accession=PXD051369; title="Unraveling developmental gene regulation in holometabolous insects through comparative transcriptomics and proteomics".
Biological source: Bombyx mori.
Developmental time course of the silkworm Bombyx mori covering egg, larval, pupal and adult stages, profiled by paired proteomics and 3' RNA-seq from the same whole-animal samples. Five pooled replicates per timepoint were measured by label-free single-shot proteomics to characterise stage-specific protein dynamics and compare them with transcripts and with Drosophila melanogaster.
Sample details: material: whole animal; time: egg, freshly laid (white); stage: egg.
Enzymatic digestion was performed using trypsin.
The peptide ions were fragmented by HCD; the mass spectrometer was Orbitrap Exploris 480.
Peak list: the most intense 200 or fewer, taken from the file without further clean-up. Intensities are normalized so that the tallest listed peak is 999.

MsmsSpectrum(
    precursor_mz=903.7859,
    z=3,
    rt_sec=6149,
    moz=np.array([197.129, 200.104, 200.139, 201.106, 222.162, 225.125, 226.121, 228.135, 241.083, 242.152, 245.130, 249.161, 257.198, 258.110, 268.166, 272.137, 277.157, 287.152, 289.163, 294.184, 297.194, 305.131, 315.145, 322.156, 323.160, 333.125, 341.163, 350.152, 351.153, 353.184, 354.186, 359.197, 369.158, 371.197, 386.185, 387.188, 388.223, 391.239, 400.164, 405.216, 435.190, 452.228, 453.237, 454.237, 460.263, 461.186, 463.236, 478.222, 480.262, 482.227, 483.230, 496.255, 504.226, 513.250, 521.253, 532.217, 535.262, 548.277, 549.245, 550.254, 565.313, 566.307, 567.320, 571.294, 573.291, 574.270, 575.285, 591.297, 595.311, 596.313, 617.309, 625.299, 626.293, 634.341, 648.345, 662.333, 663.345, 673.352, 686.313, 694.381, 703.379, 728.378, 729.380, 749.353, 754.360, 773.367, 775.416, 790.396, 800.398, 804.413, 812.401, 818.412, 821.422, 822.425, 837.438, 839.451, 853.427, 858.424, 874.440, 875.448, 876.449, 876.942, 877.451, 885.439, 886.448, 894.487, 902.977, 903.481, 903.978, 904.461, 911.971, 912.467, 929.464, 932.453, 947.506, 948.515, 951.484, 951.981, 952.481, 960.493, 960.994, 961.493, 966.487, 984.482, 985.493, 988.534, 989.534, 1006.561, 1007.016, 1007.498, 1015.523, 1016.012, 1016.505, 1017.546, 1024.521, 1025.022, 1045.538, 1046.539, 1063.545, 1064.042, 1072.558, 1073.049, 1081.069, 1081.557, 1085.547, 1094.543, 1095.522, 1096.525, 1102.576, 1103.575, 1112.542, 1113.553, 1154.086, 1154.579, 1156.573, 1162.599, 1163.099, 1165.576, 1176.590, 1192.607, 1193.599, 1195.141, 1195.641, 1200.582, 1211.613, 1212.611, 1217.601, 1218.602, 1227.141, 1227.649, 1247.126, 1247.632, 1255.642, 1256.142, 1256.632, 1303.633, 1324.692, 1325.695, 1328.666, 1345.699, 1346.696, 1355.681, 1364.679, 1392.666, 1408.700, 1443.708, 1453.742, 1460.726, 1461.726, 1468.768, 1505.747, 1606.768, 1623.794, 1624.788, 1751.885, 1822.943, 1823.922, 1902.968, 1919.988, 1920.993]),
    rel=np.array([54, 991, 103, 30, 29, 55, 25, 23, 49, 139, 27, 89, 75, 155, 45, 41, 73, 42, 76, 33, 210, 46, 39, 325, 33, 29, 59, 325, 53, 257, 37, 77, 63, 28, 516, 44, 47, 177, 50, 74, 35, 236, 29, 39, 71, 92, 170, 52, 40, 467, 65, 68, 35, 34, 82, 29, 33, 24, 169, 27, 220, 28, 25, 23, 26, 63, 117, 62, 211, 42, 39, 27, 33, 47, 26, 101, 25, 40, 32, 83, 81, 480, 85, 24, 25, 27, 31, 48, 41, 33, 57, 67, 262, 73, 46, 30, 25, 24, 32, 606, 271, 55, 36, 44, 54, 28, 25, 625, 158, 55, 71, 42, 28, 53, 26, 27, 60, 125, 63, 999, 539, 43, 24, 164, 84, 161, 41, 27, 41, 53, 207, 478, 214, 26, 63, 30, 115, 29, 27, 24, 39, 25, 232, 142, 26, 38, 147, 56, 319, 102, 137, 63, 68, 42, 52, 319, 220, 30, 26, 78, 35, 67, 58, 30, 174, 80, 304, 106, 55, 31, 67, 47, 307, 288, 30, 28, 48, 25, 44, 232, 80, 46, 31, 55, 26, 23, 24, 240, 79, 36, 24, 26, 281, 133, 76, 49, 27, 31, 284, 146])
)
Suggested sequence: AQWYLQPAKYDKDNLFYIYNR, probability 0.90
Mass error: -1.1 ppm
Bonds covered: 18 of 20
Neutral mass: 2708.336 Da
Annotation: b2+ (200.104), b2+ iso1 (201.106), int(QP) (226.121), int(NL) (228.135), int(LQ) (242.152), int(YL-CO) (249.161), y2-NH3+ (272.137), int(YL) (277.157), int(QW-CO) (287.152), y2+ (289.163), int(PAK) (297.194), int(QW) (315.145), int(WY-CO) (322.156), int(WY-CO) iso1 (323.160), int(WY) (350.152), int(WY) iso1 (351.153), b3-NH3+ (369.158), b3+ (386.185), b3+ iso1 (387.188), int(YLQ) (405.216), y3+ (452.228), int(WYL) (463.236), a4+ (521.253), b4-NH3+ (532.217), b4+ (549.245), b4+ iso1 (550.254), y4+ (565.313), int(PAKYD) (575.285), int(QWYL) (591.297), a5+ (634.341), b5+ (662.333), y10++ (673.352), int(PAKYDK) (703.379), y5+ (728.378), y5+ iso1 (729.380), b6-NH3+ (773.367), b6+ (790.396), y12++ (812.401), y6-NH3+ (858.424), y6+ (875.448), y6+ iso1 (876.449), y6+ iso2 (877.451), y14++ (911.971), y14++ iso1 (912.467), y15-H2O++ (951.484), y15-NH3++ (951.981), y15-NH3++ iso1 (952.481), y15++ (960.493), y15++ iso1 (960.994), y15++ iso2 (961.493), y7+ (988.534), y7+ iso1 (989.534), y16-H2O++ (1015.523), y16-NH3++ (1016.012), y16-NH3++ iso1 (1016.505), y16++ (1024.521), y16++ iso1 (1025.022), y17-NH3++ (1072.558), y17++ (1081.069), y8-NH3+ (1085.547), y8+ (1102.576), y8+ iso1 (1103.575), y18-NH3++ (1154.086), y18-NH3++ iso1 (1154.579), y18++ (1162.599), y18++ iso1 (1163.099), y9-NH3+ (1200.582), y9+ (1217.601), y9+ iso1 (1218.602), y19-NH3++ (1247.126), y19-NH3++ iso1 (1247.632), y19++ (1255.642), y19++ iso1 (1256.142), y10-NH3+ (1328.666), y10+ (1345.699), y10+ iso1 (1346.696), b11+ (1364.679), y11-NH3+ (1443.708), y11+ (1460.726), y11+ iso1 (1461.726), y12-NH3+ (1606.768), y12+ (1623.794), y12+ iso1 (1624.788), y13+ (1751.885), y15-NH3+ (1902.968), y15+ (1919.988), y15+ iso1 (1920.993)